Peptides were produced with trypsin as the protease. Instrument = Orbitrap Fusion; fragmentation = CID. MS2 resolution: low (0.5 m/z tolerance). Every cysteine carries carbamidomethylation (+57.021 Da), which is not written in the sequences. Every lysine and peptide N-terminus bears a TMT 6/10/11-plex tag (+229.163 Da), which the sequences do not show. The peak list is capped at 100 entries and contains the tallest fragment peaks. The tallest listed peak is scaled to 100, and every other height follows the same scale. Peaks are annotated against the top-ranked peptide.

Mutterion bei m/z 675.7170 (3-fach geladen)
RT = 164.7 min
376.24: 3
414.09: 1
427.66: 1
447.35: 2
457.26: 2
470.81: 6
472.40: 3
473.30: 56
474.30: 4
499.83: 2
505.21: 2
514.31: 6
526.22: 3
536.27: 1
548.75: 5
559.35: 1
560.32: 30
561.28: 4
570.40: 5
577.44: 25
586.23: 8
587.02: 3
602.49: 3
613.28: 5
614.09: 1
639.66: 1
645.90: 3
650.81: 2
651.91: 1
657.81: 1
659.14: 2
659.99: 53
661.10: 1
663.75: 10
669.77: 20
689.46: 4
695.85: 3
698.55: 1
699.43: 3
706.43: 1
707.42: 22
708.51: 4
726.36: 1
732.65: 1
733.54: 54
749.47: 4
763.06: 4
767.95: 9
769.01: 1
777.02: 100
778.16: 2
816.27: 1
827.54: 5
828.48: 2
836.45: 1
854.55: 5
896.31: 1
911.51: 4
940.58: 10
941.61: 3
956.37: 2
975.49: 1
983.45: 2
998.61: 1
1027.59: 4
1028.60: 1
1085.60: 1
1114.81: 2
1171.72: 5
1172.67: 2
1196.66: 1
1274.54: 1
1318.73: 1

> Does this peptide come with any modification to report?
Modifications to report: none.

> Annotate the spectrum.
y1 376.24 | y2 473.30 | y2 isotope 474.30 | b7²⁺ 514.31 | y3 560.32 | y3 isotope 561.28 | b3 570.40 | b9-H2O²⁺ 577.44 | b10²⁺ 659.99 | y10²⁺ 663.75 | parent-H2O³⁺ 669.77 | y4-H2O 689.46 | b4 699.43 | y4 707.42 | y4 isotope 708.51 | b11²⁺ 733.54 | b12-H2O²⁺ 767.95 | b12²⁺ 777.02 | b5 827.54 | b5 isotope 828.48 | y5 854.55 | y6 911.51 | b6 940.58 | b6 isotope 941.61 | y7 998.61 | b7 1027.59 | b7 isotope 1028.60 | y8 1085.60 | b9 1171.72 | b9 isotope 1172.67 | b10 1318.73

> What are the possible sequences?
QVIEQLSSGFFSPK
ID confidence: 0.99

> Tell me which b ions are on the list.
b3, b4, b5, b6, b7, b9, b10, b11 and b12.

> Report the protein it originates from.
Glycogen phosphorylase, muscle form (PYGM, P11217), residues 741 to 754.

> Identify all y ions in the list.
y1, y2, y3, y4, y5, y6, y7, y8 and y10.